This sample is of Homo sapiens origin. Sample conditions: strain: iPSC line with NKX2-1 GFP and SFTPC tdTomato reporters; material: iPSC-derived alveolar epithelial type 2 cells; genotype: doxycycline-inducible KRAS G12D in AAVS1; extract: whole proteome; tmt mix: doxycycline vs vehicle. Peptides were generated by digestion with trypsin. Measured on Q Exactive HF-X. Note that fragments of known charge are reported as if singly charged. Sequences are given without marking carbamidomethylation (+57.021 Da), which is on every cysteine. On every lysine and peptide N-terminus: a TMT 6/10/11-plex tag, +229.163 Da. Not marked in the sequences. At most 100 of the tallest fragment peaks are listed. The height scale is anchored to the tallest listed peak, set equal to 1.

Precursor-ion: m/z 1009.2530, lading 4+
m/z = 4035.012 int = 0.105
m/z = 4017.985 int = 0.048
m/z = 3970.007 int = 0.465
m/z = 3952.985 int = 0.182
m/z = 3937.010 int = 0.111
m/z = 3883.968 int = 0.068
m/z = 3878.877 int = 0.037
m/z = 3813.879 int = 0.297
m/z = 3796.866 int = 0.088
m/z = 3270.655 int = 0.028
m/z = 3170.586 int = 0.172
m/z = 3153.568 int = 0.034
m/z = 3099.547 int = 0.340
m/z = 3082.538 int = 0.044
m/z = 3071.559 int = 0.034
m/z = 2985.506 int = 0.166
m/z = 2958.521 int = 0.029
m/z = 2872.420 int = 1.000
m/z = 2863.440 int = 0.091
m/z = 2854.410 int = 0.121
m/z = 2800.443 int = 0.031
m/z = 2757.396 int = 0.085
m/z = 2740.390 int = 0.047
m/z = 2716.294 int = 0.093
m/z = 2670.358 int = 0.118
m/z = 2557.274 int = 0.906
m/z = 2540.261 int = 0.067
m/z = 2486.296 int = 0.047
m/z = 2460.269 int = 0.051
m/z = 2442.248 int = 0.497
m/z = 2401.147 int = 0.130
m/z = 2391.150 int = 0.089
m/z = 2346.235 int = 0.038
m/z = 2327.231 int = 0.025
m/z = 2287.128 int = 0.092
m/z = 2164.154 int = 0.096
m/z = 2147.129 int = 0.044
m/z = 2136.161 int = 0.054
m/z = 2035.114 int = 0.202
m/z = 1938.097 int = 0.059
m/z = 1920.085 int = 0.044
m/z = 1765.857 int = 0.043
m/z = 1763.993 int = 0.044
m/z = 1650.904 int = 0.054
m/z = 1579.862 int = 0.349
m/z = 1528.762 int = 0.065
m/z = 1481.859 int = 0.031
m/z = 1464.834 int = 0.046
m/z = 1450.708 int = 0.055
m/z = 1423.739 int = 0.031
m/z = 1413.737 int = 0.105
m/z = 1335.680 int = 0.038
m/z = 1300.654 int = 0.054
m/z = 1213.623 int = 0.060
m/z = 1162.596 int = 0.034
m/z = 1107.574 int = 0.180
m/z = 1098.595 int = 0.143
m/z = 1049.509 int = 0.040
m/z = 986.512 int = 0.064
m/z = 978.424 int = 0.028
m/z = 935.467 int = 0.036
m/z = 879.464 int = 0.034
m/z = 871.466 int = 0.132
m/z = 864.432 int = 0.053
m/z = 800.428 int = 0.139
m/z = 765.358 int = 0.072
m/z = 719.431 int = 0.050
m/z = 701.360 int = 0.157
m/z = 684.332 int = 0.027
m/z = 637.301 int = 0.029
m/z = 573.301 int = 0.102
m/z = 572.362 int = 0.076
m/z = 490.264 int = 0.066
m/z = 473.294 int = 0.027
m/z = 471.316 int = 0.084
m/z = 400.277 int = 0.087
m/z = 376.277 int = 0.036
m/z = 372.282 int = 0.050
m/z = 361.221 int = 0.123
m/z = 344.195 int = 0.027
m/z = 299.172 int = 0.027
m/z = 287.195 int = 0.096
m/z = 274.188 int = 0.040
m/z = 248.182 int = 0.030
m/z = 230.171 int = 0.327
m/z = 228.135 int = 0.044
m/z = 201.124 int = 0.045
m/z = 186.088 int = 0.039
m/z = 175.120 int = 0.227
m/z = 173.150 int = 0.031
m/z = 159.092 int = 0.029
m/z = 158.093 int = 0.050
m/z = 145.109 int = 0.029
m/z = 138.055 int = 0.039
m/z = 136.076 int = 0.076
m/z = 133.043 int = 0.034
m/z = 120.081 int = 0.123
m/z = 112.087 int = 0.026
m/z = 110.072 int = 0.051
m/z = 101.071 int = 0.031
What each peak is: 101.071 immonium Q | 112.087 immonium R-NH3 | 120.081 immonium F | 133.043 immonium C(cam) | 136.076 immonium Y | 158.093 y1-NH3+ | 175.120 y1+ | 186.088 int(NA) | 201.124 int(LS) | 228.135 int(LN) | 230.171 intact tag | 274.188 y2+ | 287.195 b1+ | 299.172 int(LNA) | 344.195 y3-NH3+ | 361.221 y3+ | 372.282 a2+ | 400.277 b2+ | 471.316 b3+ | 473.294 int(DK) | 490.264 y4+ | 572.362 b4+ | 573.301 y5-CH4SO+ | 637.301 y5+ | 701.360 y6-CH4SO+ | 719.431 b5+ | 765.358 y6+ | 800.428 y7-CH4SO+ | 864.432 y7+ | 871.466 y8-CH4SO+ | 879.464 b6+ | 935.467 y8+ | 1049.509 y9+ | 1098.595 y10-CH4SO+ | 1107.574 b8+ | 1162.596 y10+ | 1213.623 y11-CH4SO+ | 1300.654 y12-CH4SO+ | 1335.680 b19++ | 1413.737 y13-CH4SO+ | 1464.834 b9+ | 1528.762 y14-CH4SO+ | 1579.862 b10+ | 1650.904 b11+ | 1763.993 b12+ | 1920.085 b13+ | 2035.114 b14+ | 2136.161 a15+ | 2147.129 b15-NH3+ | 2164.154 b15+ | 2327.231 b16+ | 2391.150 y21-CH4SO+ | 2442.248 b17+ | 2540.261 b18-NH3+ | 2557.274 b18+ | 2670.358 b19+ | 2757.396 b20+ | 2854.410 b21-H2O+ | 2863.440 y23-CH4SO+ | 2872.420 b21+ | 2985.506 b22+ | 3071.559 a23+ | 3082.538 b23-NH3+ | 3099.547 b23+ | 3153.568 b24-NH3+ | 3170.586 b24+
Top candidate: GLATFCLDKDALRDEYDDLSDLNAVQM[+15.9949]ESVR [99%]
Modifications: oxidation on M27
Error: +0.4 ppm
Matched intensity: 76%
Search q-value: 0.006
Protein: Membrane-associated progesterone receptor component 2 (PGRMC2, O15173)
Protein positions: 154-184
Protein's organism: Homo sapiens
Measured neutral mass: 4032.983 Da
Order taken from the database: L7-D8